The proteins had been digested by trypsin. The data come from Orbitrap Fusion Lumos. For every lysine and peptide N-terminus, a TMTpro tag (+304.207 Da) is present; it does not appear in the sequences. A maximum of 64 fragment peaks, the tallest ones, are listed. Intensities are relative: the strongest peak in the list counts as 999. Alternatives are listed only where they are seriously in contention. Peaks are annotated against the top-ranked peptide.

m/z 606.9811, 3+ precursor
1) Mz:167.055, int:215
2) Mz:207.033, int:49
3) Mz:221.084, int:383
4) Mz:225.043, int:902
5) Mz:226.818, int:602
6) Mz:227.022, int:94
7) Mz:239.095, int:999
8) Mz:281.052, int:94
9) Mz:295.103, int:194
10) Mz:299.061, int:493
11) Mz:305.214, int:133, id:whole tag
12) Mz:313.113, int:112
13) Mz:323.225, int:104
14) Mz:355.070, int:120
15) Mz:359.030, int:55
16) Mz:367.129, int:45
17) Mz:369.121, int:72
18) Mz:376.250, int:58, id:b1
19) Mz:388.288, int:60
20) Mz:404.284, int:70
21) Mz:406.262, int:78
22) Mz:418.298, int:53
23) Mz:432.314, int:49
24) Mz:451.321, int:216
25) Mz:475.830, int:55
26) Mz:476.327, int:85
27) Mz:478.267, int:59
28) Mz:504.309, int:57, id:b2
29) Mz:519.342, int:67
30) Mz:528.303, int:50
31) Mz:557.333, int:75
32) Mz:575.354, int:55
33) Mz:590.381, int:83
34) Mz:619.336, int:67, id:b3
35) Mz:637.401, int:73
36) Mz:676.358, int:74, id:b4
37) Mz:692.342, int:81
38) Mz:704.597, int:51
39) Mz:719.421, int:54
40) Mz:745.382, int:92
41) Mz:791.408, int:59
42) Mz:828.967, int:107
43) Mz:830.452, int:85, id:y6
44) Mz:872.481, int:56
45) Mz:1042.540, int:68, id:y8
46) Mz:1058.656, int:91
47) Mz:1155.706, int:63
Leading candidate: AQDGTPDWNIIER
Certainty: 45%
Alternative assignments: AQDGTPDWNLIER [45%]
I/L variants: identical fragment masses.
Measured neutral mass: 1817.921 Da